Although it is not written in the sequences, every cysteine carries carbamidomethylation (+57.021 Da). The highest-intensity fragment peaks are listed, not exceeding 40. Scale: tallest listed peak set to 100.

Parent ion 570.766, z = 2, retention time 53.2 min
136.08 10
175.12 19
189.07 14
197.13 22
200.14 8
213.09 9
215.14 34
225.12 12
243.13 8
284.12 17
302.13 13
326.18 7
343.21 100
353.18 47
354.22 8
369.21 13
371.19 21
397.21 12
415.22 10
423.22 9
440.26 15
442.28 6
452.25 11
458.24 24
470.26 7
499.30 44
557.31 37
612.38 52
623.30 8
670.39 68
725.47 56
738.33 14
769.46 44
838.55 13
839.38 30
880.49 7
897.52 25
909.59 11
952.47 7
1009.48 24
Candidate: MGLTDAEFEK
Match probability: 90%
Formula: C49H77N11O18S
Calculated monoisotopic mass: 1139.5169 Da
Explained intensity: 12%
Cleavages seen: 6 of 9
Residues the ladder does not order: A6-E7, F8-K10
Ion assignments:
- b2, 189.07
- y3, 423.22
- y5, 623.30
- y6, 738.33
- y7, 839.38
- y8, 952.47
- y9, 1009.48
Probable second peptide in the scan: EIQVLVDPAR (2+), giving y1 175.12, b2 243.13, y3 343.21, b3 371.19, y4 458.24, b4 470.26, y5 557.31, y6 670.39, y7 769.46, y8 897.52

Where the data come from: The biological source of the sample is Moorella thermoacetica ATCC 39073. Sample conditions: strain: ATCC 39073. enzyme=trypsin. These are HCD spectra acquired on Orbitrap Fusion Lumos.